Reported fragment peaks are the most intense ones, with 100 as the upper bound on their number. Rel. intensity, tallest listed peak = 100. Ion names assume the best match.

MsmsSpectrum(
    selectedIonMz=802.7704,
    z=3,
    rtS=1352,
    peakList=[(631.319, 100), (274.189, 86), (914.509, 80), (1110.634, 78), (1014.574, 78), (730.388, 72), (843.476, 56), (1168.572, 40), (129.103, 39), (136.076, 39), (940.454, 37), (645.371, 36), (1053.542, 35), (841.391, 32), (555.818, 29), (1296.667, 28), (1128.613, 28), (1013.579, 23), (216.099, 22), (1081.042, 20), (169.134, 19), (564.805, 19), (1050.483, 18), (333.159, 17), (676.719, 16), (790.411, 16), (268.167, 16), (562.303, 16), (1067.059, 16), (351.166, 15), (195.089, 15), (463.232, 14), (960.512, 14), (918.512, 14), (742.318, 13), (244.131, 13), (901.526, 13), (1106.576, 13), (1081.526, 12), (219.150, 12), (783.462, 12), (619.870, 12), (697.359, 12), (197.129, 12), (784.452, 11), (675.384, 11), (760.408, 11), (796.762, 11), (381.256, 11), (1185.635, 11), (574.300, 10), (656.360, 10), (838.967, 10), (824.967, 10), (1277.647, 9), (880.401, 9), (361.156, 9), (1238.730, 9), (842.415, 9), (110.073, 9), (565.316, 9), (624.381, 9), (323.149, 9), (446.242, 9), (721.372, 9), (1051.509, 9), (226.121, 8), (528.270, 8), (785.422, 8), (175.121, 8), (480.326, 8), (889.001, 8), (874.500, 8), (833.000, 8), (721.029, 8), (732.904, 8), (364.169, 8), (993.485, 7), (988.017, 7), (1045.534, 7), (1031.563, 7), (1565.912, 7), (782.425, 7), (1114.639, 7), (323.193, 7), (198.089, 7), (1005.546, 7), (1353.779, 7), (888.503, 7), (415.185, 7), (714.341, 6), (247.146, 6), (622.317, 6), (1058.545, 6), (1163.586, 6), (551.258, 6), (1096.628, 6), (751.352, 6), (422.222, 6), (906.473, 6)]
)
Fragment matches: {"y1": 175.121, "y2": 274.189, "y4": 446.242, "y5": 574.300, "y6": 631.319, "y7": 730.388, "y8": 843.476, "y9": 914.509, "y10": 1013.579, "y11": 1110.634, "y11++": 555.818, "y12": 1238.730, "y12++": 619.870, "y15": 1565.912, "y15++": 783.462, "y16++": 833.000, "y17++": 901.526, "y19++": 1014.574, "b3": 216.099, "b7": 742.318, "b8": 841.391, "b9": 940.454, "b10": 1053.542, "b11": 1168.572, "b12": 1296.667, "b13++": 697.359, "b15++": 782.425, "b16++": 838.967, "b17++": 888.503, "b21++": 1067.059, "b3-H2O": 198.089, "b4-H2O": 361.156, "b21-NH3++": 1058.545, "precursor-H2O+++": 796.762, "int(PV-CO)": 169.134, "int(PV)": 197.129, "int(DK)": 244.131, "int(PVA)": 268.167, "int(PEHV)": 463.232, "int(PEHVV)": 562.303, "int(PEHVVI)": 675.384, "H immonium": 110.073, "Y immonium": 136.076, "b17++ isotope": 889.001}
Peptide matches:
- GGTYPEHVVIDKPVALVGQGDVR, 0.99
Modifications: none
Calculated mass: 2405.2703 Da
Mass error: +7.9 ppm
Bond coverage: 18 of 22
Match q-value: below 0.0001
From protein: Parallel beta-helix repeat (Two copies) (DEACI_0713, A0A8S0WLL6)
Residues: 63-85
Taxon: Acididesulfobacillus acetoxydans
Precursor neutral mass: 2405.289 Da
Stretches of unproven order: G1-T3, P5-E6, G20-D21
Looks chimeric with: GHQVEAEELGLNPASLDPSSARK, 3+, precursor 802.41. Ions: b2 195.089, b3 323.149, b5 551.258, y6 645.371, y9 960.512, y11 1128.613

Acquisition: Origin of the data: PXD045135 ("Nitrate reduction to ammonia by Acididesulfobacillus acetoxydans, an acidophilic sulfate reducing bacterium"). Sampled organism(s): Acididesulfobacillus acetoxydans. Conditions of this sample: strain: DSM 29876; material: cells; medium: anoxic basal medium with glycerol and yeast extract; time: mid-exponential phase; treatment: nitrate as electron acceptor (20 mM nitrate). Digestion: trypsin. MS instrument: Orbitrap Exploris 480 | fragmentation: HCD.